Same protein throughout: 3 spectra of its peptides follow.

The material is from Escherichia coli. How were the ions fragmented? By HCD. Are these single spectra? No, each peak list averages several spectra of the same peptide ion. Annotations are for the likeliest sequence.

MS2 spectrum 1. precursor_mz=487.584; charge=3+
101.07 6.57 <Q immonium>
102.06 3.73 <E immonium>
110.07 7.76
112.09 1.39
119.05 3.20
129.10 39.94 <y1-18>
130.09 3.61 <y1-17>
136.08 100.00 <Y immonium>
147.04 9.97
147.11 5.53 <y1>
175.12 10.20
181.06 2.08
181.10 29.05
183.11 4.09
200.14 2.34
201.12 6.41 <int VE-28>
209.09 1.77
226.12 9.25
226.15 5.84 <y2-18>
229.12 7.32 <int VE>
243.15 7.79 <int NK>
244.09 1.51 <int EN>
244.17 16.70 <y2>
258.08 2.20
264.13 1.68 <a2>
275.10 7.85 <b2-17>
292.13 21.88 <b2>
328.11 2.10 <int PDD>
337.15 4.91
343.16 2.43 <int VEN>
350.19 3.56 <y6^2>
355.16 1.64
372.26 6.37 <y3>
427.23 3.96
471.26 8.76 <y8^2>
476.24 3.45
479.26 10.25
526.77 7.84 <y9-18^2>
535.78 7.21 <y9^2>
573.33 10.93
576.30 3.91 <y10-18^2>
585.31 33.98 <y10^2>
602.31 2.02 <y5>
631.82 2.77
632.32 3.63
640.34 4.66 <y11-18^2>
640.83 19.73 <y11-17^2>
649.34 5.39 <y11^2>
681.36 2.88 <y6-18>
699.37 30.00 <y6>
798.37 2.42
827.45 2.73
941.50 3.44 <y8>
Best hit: YQVENKPDDKPK (99%)

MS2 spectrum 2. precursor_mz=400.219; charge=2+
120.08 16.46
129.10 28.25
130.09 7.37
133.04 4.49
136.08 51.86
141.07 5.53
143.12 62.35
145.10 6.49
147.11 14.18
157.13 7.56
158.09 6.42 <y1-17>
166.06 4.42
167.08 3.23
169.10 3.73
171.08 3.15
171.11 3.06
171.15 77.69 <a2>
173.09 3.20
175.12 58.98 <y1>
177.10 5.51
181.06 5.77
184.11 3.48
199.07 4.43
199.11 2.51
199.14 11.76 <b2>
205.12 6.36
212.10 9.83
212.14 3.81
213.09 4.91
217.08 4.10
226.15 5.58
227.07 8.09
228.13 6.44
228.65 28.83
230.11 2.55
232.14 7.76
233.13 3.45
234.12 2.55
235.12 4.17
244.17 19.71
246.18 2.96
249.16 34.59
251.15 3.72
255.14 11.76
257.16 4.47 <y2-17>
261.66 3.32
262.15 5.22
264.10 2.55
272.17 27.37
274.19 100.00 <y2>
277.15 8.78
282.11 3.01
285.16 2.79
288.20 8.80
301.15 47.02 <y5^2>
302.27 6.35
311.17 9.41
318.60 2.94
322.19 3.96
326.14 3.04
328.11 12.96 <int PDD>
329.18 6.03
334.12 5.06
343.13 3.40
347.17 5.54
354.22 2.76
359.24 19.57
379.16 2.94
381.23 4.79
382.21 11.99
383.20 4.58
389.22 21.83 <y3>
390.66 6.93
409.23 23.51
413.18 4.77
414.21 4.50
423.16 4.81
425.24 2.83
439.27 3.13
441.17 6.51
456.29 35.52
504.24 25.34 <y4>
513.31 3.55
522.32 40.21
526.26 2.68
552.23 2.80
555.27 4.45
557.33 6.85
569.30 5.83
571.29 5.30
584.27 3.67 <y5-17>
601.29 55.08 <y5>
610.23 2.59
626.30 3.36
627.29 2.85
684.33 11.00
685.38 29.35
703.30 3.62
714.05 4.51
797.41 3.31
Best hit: VVPDDVR (99%)

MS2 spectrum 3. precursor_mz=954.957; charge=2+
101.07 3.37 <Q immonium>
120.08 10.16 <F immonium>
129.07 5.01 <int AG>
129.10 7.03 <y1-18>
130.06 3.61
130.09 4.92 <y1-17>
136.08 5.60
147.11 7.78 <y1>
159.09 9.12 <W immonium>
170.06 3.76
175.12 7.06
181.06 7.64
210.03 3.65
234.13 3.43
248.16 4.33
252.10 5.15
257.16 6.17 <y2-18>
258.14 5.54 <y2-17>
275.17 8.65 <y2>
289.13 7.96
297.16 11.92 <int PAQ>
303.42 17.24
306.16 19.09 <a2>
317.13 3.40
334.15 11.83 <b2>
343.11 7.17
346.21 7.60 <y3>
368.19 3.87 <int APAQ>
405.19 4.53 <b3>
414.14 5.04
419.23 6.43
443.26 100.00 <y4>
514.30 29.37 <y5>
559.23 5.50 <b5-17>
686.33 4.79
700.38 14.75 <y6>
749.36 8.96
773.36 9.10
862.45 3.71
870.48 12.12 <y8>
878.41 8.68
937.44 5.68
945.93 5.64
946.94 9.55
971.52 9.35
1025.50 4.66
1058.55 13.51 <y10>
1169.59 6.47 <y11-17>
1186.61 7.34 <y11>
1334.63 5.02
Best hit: WFAGNM[Oxidation]QSTGLWAPAQK (99%)

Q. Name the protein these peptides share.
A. Putative lipoprotein AcfD homolog (yghJ, P0CK95).